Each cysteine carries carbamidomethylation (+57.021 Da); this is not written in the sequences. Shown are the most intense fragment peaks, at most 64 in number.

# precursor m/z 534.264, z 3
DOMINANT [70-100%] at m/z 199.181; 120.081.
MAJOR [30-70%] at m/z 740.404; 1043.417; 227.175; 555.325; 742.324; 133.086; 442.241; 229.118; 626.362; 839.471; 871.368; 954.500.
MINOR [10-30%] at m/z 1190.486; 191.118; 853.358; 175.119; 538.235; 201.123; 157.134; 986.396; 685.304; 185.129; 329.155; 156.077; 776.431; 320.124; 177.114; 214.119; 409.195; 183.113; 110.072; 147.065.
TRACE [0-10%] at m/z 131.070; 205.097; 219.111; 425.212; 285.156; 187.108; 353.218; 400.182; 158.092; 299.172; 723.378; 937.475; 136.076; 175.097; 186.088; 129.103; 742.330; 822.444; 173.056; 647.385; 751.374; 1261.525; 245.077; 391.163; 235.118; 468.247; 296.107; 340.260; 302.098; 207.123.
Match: LLLAFGDEGFED[Dehydrated]HR [good]
Modified residues: dehydration on D12
Calculated mass: 1599.7682 Da
Bond coverage: 11 of 13
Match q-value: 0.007
Precursor neutral mass: 1599.770 Da
Residues whose order the peaks leave open: D12-H13
Annotated peaks: y1+ 175.119, y3+ 409.195, y4+ 538.235, y5+ 685.304, y6+ 742.324, y7+ 871.368, y8+ 986.396, y9+ 1043.417, y10+ 1190.486, y11+ 1261.525, b2+ 227.175, b3+ 340.260, y1-NH3+ 158.092, y7-H2O+ 853.358, a2+ 199.181, internal LA-CO 157.134, internal GD 173.056, internal LA 185.129, internal AF-CO 191.118, internal FG 205.097, internal AF 219.111, internal DE 245.077, internal GDE 302.098, internal FGD 320.124, internal AFGD 391.163, imm. H 110.072, imm. F 120.081

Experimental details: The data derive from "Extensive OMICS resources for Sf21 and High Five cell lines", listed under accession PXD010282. The study's record names Spodoptera frugiperda and Trichoplusia ni. The sample: strain: Sf21; material: cells; extract: tryptic peptides, high pH reversed-phase prefractionated; method: MaxQuant Andromeda peak list, HCD FTMS. The digest was prepared with trypsin. Fragment peaks have been charge-reduced to 1+ wherever their charge could be determined.